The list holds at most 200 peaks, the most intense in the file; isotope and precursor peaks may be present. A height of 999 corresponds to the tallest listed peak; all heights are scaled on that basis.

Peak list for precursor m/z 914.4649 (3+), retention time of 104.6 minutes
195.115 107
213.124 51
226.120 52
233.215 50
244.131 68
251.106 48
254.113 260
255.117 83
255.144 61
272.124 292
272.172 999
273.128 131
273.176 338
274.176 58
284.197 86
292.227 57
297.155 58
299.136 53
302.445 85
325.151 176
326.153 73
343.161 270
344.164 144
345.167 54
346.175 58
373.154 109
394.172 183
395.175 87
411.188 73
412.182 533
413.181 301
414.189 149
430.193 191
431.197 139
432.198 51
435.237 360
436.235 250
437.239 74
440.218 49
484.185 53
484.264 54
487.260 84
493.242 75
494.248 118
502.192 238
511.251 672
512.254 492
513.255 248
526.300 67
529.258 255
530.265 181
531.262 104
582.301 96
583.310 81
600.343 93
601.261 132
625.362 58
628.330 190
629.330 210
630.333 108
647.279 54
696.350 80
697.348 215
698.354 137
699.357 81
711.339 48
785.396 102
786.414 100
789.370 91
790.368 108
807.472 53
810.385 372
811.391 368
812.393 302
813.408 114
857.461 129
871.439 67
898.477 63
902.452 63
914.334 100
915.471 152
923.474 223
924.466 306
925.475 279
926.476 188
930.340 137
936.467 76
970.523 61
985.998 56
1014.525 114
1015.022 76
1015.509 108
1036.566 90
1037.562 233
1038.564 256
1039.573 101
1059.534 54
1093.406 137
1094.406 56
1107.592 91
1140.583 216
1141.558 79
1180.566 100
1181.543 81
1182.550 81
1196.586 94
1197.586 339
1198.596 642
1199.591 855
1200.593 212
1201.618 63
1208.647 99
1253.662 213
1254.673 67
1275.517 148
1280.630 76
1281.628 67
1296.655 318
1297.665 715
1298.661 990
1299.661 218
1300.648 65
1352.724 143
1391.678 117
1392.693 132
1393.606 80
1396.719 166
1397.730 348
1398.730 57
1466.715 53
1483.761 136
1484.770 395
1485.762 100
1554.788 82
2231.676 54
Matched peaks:
* 195.12 = b2-H2O
* 213.12 = b2
* 244.13 = y4 2+
* 255.14 = y2-NH3
* 272.17 = y2
* 273.18 = y2 isotope
* 274.18 = y2 2nd isotope
* 373.15 = b3
* 484.19 = b4-H2O
* 487.26 = y4
* 502.19 = b4
* 600.34 = y5
* 601.26 = b5
* 696.35 = b6-H2O
* 786.41 = y6
* 857.46 = y7
* 936.47 = y16 2+
* 970.52 = y8
* 986.00 = y17 2+
* 1014.53 = y18 2+
* 1015.02 = y18 2+ isotope
* 1107.59 = y9
* 1208.65 = y10
* 1466.72 = y12-NH3
* 1483.76 = y12
Potential peptides:
* [Acetyl]-LGC[Carbamidomethyl]EVLGVSVDSQFTHLAWINTPR [0.85]
Modified residues: acetylation on the N-terminus and carbamidomethylation on C3
Calculated monoisotopic mass: 2740.3643 Da
Backbone bonds with an ion: 16 of 23
Protein match: Peroxiredoxin-2 (PRDX2, P32119)

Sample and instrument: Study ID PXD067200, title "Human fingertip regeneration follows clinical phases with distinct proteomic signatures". Sample organism: Homo sapiens. Recorded for this sample: material: wound fluid; clinical group: fingertip amputation wound; treatment: silicone finger cap. Proteins were digested with trypsin. Source instrument: Q Exactive HF.